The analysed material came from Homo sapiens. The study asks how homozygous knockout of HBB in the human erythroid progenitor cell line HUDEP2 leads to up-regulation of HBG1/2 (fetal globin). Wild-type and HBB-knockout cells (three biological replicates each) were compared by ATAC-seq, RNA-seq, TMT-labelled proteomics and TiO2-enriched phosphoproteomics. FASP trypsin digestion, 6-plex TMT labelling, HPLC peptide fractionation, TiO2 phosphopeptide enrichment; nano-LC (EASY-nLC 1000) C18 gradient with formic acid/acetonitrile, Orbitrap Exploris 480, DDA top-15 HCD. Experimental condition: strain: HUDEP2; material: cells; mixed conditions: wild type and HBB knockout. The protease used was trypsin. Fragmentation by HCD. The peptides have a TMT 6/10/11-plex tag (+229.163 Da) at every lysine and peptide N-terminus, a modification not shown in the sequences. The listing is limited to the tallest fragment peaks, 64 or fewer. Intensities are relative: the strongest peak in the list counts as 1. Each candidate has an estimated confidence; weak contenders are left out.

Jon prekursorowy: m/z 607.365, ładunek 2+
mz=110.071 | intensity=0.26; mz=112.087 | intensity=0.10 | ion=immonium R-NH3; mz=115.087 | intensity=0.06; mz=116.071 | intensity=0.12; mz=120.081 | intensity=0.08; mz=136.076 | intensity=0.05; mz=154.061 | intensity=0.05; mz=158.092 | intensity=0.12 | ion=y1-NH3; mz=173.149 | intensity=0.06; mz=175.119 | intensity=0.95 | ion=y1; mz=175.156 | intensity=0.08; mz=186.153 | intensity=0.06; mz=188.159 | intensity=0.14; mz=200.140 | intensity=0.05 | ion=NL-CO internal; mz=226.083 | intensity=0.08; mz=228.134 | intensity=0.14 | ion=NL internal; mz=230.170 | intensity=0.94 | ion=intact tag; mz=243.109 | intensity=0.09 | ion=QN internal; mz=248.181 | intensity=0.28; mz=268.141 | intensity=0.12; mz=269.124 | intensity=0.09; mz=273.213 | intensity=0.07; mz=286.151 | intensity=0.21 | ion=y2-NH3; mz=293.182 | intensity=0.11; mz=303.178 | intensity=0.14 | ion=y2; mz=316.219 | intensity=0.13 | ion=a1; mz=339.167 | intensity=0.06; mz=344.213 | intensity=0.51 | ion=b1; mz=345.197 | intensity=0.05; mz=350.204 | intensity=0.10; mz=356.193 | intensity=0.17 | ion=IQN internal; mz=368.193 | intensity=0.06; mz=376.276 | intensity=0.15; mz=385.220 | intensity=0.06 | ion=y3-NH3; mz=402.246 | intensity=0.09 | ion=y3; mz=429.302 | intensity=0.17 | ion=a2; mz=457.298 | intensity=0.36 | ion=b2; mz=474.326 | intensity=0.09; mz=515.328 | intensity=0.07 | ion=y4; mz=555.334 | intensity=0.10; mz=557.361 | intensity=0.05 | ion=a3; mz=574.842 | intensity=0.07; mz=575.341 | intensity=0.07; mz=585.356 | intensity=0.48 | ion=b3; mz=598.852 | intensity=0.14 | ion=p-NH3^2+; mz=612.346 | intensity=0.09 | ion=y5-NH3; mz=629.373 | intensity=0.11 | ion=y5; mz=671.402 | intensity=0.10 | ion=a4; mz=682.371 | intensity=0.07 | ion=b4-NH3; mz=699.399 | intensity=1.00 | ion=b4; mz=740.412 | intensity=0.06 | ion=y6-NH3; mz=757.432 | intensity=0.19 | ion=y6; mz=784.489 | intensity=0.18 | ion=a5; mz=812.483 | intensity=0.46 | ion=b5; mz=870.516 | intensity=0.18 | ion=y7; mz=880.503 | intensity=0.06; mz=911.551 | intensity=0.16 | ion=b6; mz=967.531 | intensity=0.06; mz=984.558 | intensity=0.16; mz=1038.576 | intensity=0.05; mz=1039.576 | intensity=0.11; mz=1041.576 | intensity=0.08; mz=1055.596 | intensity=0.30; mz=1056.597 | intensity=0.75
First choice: NIQNLVQR 0.99
Calculated monoisotopic mass: 1212.7142 Da
Intensity explained: 65%
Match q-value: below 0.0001